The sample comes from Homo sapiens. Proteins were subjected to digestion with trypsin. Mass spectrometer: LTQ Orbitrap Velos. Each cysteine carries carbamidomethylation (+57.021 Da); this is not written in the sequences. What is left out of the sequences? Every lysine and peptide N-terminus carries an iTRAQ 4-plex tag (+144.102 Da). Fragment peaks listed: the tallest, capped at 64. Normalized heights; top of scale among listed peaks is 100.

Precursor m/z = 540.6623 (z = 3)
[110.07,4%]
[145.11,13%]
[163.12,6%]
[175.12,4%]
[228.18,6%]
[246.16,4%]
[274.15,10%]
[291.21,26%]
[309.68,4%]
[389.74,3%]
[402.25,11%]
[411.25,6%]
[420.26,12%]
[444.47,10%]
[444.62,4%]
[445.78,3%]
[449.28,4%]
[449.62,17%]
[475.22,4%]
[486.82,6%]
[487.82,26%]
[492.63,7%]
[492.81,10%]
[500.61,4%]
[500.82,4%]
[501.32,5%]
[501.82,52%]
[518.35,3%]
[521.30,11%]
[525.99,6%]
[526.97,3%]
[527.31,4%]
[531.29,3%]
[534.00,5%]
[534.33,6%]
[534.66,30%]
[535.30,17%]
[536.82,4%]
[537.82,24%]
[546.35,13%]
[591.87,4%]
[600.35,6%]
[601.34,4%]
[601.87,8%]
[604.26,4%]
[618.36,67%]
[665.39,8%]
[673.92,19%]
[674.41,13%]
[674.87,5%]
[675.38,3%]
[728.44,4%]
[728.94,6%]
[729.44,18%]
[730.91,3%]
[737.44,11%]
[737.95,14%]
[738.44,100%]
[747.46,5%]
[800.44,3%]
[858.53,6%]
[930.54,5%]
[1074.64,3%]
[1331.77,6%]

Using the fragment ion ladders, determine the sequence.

Converting the precursor at m/z 540.6623 (3+) to neutral mass gives 1618.965 Da.

The y series is read from the C-terminus and starts from water plus a proton (19.018):
y1 291.21: +272.19 = K(+144.10)
y2 420.26: +129.05 = E
y3 521.30: +101.04 = T
y4 618.36: +97.06 = P
y? 1074.64: +456.28 = a gap that this step does not resolve
From the last y ion to the whole peptide (MH+): 545.33 = a gap (could be E + K(+144.10), after taking off the terminal +144.10, in either order)

b series read N-terminus first; origin at a proton (1.007):
b1 274.15: +273.14 = E with the terminal +144.10
b2 546.35: +272.20 = K(+144.10)

The steps fix EK[gap 456.28]PTEK, where a mass stands for residues that they leave open.

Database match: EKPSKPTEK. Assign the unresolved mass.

456.28 = PSK[iTRAQ4plex] (calculated 456.282)
Total: 1618.974 Da calculated, 1618.965 Da from the precursor.

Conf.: 0.99
Ions assigned:
y1 291.21
y2 420.26
y3 521.30
y4 618.36
y4++ 309.68
y5++ 445.78
y7 1074.64
y7++ 537.82
y8++ 673.92
y8+++ 449.62
b1 274.15
b2 546.35
b5++ 501.82
b8++ 665.39
y2-H2O 402.25
y4-H2O 600.35
b5-H2O++ 492.81
b7-H2O++ 591.87
a1 246.16
a2 518.35
precursor-H2O+++ 534.66